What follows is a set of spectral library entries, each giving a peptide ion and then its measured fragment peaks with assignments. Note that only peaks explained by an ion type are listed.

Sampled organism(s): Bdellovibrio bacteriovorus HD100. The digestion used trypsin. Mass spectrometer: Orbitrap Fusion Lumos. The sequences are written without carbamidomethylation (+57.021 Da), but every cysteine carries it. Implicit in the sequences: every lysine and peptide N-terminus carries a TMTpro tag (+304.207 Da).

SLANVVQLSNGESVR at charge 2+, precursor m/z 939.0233
305.213 40 intact tag
361.219 61 y3
364.251 32 a1
392.247 81 b1
505.330 50 b2
576.365 71 b3
690.409 73 b4
789.479 93 b5
861.443 38 y8
888.547 97 b6
930.019 77 prec-H2O²⁺
930.513 100 prec-NH3²⁺
989.501 90 y9
1016.602 47 b7
1088.568 82 y10
1301.681 72 y12
1372.716 54 y13
1485.805 73 y14
Assignment confidence: 99%

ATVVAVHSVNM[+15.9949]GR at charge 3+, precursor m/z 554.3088
305.213 38 intact tag
376.695 48 y7-CH4SO²⁺
408.694 47 y7²⁺
477.301 43 b2
576.367 100 b3
615.324 71 y6-CH4SO
675.435 76 b4
679.316 36 y6
746.474 97 b5
752.381 75 y7-CH4SO
845.547 34 b6
Assignment confidence: 99%

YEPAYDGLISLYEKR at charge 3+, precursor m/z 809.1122
201.123 20 int IS
304.213 14 y2²⁺
305.214 23 intact tag
440.282 17 a1
468.275 49 b1
569.327 13 a2
597.320 97 b2
607.421 14 y2
691.918 76 y9²⁺
749.436 11 y10²⁺
765.411 35 b4
899.526 12 y4
915.009 100 y13²⁺
970.523 19 y14-H2O²⁺
979.525 21 y14²⁺
1043.494 34 b6
1082.617 11 y6-NH3
1099.639 51 y6
1100.517 28 b7
1212.721 22 y7
1213.597 19 b8
1382.831 36 y9
1497.857 14 y10
1660.929 10 y11
1829.007 36 y13
Assignment confidence: 99%

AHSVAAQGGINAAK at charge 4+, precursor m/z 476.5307
300.674 24 b3²⁺
305.214 39 intact tag
341.203 21 b4-H2O²⁺
350.209 45 b4²⁺
376.252 35 b1
385.729 59 b5²⁺
421.245 23 b6²⁺
451.320 100 y1
485.275 18 b7²⁺
513.307 16 b2
513.785 51 b8²⁺
522.357 51 y2
542.298 57 b9²⁺
Assignment confidence: 99%